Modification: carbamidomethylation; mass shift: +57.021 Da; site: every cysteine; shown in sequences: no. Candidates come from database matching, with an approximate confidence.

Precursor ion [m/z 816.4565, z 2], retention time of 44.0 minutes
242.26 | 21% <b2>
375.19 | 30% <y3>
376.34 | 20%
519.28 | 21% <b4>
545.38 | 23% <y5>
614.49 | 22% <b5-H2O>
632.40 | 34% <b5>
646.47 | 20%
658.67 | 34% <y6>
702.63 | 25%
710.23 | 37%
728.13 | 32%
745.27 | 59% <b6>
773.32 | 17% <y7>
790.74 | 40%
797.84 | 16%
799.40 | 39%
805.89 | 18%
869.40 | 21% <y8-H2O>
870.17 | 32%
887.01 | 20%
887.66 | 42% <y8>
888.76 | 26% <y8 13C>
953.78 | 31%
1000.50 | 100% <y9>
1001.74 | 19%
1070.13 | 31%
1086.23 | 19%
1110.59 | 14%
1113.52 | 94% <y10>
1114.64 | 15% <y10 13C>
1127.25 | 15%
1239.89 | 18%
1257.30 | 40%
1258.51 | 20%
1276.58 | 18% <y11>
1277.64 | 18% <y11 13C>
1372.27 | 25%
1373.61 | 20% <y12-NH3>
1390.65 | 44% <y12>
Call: IQNYLINDLGIDIK [99%]
Mods: none; Elemental formula: C74H122N18O23; Monoisotopic mass: 1630.8930 Da; Precursor mass error: +3.3 ppm; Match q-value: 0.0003

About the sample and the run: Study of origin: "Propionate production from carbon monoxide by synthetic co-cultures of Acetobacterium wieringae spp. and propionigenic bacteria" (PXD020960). Species in the dataset: Acetobacterium wieringae and Anaerotignum neopropionicum DSM 3847. Conditions of this sample: strain: Acetobacterium wieringae strain JM + Anaerotignum neopropionicum DSM 3847; material: cell pellet; treatment: carbon monoxide with 20 mM acetate; medium: basal medium with 1 mM formate, 0.1 g/L yeast extract, 20 mM acetate, CO/N2/CO2 (50:30:20) headspace; time: day 4; extract: SDS lysate, in-gel trypsin digest; fraction: gel slice 1. Digestion protease: trypsin. Spectra from LTQ Orbitrap, fragmentation method CID. Low-resolution MS/MS; allow 0.5 m/z on fragment masses.